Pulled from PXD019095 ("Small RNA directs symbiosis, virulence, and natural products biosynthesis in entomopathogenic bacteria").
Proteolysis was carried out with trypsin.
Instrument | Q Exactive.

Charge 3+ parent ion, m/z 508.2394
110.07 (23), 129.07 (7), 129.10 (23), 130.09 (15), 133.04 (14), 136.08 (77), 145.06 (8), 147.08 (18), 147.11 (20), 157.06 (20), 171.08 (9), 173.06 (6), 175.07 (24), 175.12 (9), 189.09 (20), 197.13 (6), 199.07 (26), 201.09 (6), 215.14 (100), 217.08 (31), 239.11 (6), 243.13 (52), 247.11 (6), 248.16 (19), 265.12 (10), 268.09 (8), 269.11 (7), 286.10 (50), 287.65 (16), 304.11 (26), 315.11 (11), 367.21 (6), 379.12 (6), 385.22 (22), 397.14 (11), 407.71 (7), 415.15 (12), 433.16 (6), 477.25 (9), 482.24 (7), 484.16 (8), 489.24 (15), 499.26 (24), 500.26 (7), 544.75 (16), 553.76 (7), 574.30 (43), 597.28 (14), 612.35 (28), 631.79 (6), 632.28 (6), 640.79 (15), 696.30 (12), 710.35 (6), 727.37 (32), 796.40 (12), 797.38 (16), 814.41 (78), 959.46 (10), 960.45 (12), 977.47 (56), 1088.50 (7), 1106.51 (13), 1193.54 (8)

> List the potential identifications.
IESSEYSDLNHTK
Confidence: 99%

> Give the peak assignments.
147.11 is y1; 248.16 is y2; 385.22 is y3; 499.26 is y4; 612.35 is y5; 727.37 is y6; 814.41 is y7; 407.71 is y7++; 977.47 is y8; 489.24 is y8++; 1106.51 is y9; 553.76 is y9++; 1193.54 is y10; 597.28 is y10++; 640.79 is y11++; 243.13 is b2; 129.10 is y1-H2O; 130.09 is y1-NH3; 367.21 is y3-H2O; 482.24 is y4-NH3; 710.35 is y6-NH3; 796.40 is y7-H2O; 797.38 is y7-NH3; 959.46 is y8-H2O; 960.45 is y8-NH3; 1088.50 is y9-H2O; 544.75 is y9-H2O++; 631.79 is y11-H2O++; 632.28 is y11-NH3++; 696.30 is y12-H2O++; 215.14 is a2; 147.08 is SS-CO internal; 157.06 is SS-H2O internal; 175.07 is SS internal; 189.09 is ES-CO internal; 199.07 is ES-H2O internal; 217.08 is ES internal; 239.11 is HT internal; 286.10 is ESS-H2O internal; 304.11 is ESS internal; 433.16 is ESSE internal; 110.07 is immonium H; 136.08 is immonium Y; 500.26 is y4 isotope

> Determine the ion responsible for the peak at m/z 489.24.
m/z 489.24, ion y8++, the last 8 residues (YSDLNHTK), charge 2+.

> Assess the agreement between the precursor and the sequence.
The calculated m/z is 508.2388, so the error is +1.1 ppm.

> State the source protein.
Biofilm formation regulator BssS (bssS, A0A6L9JKN9), residues 71 to 83.

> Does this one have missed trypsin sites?
It has none.